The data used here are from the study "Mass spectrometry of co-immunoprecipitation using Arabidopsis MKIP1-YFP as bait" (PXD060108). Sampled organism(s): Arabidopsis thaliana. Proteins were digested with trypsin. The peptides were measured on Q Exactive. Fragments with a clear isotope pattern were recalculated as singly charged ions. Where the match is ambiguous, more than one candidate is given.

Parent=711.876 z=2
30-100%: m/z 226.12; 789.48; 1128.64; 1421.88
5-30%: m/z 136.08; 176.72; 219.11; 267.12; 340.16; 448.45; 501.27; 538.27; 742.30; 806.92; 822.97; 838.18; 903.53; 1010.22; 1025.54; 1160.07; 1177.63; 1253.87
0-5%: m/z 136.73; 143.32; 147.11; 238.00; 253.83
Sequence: YMPQNPFIIATK (0.90)
Modified residues: none
Share of listed intensity explained: 59%
Bond coverage: 4 of 11
Neutral mass: 1421.737 Da
Identified fragments: 1128.64 [y10], 789.48 [y7], 226.12 [int PQ], 267.12 [a2], 903.53 [y8], 340.16 [int PQN], 136.08 [immonium Y], 147.11 [y1]